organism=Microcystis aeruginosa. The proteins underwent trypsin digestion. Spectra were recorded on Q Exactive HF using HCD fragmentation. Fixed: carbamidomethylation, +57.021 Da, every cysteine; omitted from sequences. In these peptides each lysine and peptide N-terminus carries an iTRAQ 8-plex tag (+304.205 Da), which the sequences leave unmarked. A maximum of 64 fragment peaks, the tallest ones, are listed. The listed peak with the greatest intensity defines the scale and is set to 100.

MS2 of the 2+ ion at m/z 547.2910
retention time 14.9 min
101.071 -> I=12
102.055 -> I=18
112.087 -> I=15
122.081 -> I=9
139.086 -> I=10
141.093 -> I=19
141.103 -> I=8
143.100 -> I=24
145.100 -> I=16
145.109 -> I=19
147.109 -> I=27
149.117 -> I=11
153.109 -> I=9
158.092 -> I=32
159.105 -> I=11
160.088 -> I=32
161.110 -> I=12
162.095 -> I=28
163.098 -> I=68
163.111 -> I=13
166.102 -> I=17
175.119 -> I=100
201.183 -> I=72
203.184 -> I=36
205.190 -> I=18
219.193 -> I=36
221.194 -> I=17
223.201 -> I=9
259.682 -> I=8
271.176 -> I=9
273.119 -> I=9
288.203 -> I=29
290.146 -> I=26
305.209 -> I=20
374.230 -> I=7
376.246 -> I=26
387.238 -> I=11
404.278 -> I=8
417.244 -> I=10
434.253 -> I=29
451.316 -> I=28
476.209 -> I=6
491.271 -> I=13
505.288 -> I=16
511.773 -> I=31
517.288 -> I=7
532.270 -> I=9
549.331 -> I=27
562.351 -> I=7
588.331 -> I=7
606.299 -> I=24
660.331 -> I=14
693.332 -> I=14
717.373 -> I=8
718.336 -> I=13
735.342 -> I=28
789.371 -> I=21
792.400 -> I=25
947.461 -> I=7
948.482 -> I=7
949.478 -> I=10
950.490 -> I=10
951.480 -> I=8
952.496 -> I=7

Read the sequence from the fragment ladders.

Neutral mass 1092.567 Da (precursor m/z 547.2910, 2+).

With water plus a proton (19.018) as the starting point, the y ladder from the C-terminus reads:
y1 175.119: +156.101 = R
y2 290.146: +115.027 = D
y? 476.209: +186.063 = a gap that could be W, or A + D, or E + G
y? 660.331: +184.122 = a gap that could be A + L/I
Subtracting the last y ion from MH+: 433.24 = E with the terminal +304.21

The b-ion series, read from the N-terminus, with a start of 1.007 (one proton):
b1 434.253: +433.246 = E with the terminal +304.21
b2 505.288: +71.035 = A

Joining the ladders at b 505.288 and y 476.209: 113.09 = L/I

The steps fix EAL[186.063 Da]DR, where a mass stands for residues that they leave open. Each L may be isoleucine.

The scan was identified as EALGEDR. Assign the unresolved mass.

186.063 Da is GE, whose residues add up to 186.064.
The peptide's calculated mass is 1092.572 Da.

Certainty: 0.98
Labelled peaks: y1 = 175.119; y2 = 290.146; y4 = 476.209; y6 = 660.331; b1 = 434.253; b2 = 505.288; y1-NH3 = 158.092; y2-NH3 = 273.119; imm(E) = 102.055; imm(R-NH3) = 112.087